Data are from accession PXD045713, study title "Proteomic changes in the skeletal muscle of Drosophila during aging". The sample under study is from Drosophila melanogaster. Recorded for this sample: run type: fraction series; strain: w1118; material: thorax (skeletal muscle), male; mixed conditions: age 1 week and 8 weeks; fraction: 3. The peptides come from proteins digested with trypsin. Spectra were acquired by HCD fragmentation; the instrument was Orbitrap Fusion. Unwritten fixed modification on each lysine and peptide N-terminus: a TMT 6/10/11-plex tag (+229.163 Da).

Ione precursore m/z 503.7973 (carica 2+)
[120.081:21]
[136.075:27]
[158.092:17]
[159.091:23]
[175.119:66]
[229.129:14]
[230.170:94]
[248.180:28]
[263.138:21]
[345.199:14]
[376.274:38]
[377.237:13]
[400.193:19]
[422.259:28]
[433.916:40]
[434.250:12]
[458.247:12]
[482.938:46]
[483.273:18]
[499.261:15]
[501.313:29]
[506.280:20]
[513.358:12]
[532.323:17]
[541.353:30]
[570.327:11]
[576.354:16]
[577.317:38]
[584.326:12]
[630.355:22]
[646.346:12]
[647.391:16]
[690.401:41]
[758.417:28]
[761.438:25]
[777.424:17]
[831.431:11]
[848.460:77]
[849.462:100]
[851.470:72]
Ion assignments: 175.119 = y1, 501.313 = y5, 630.355 = y6, 377.237 = b1, 506.280 = b2, 577.317 = b3, 690.401 = b4, 761.438 = b5, 158.092 = y1-NH3, 229.129 = y2-NH3, 120.081 = imm. F, 230.170 = cleaved tag
Peptide call: FEALAAR - 0.99
PTMs: only the fixed ones | Molecular formula: C43[13C]4H76N11[15N]O12 | Precursor mass error: -1.0 ppm | Intensity explained: 34% | Cleavages seen: 6 of 6